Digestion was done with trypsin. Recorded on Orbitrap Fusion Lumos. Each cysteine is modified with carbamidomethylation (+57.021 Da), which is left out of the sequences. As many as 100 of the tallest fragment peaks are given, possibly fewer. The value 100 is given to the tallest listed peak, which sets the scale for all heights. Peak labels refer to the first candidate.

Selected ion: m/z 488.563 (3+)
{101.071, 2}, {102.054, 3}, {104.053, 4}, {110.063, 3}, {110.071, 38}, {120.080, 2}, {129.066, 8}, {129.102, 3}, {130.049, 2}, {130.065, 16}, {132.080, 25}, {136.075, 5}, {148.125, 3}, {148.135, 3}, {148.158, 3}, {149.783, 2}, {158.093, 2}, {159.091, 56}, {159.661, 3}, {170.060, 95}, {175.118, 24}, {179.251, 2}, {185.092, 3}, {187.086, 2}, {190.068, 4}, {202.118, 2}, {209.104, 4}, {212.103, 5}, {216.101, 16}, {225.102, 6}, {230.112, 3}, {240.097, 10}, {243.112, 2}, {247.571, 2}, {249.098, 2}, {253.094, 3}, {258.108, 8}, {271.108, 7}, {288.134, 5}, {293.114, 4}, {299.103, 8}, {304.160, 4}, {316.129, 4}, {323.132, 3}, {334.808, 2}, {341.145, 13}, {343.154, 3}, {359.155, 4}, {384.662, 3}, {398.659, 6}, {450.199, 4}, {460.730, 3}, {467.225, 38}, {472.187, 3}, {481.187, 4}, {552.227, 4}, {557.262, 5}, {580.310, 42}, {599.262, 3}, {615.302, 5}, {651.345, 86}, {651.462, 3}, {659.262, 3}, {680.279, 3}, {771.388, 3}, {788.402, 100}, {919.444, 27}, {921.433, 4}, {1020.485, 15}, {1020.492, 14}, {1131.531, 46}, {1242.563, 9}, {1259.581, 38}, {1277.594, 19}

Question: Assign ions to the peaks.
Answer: 175.118 y1 +R | 304.160 y2 +E | 467.225 y3 +Y | 580.310 y4 +I | 651.345 y5 +A | 788.402 y6 +H | 919.444 y7 +M | 1020.492 y8 +T | 1277.594 y10 +EQ | 316.129 b2 +WE | 158.093 y1-NH3 | 450.199 y3-NH3 | 1131.531 y9-NH3 | 1259.581 y10-H2O | 398.659 b6-NH3^2+ | 288.134 a2 | 202.118 int. QT-CO | 209.104 int. HA | 212.103 int. QT-H2O | 230.112 int. QT | 240.097 int. EQ-H2O | 258.108 int. EQ | 293.114 int. YE | 341.145 int. EQT-H2O | 359.155 int. EQT | 101.071 Q immonium | 102.054 E immonium | 104.053 M immonium | 110.071 H immonium | 136.075 Y immonium | 159.091 W immonium

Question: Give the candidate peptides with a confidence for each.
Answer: WEQTMHAIYER
Conf.: high, 99%

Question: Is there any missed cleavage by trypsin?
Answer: No.

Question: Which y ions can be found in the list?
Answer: y1, y2, y3, y4, y5, y6, y7, y8 and y10.

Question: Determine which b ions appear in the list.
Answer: b2.

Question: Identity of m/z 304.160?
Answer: The peak at m/z 304.160 is assigned to y2, which represents the last 2 residues (ER), charge 1+.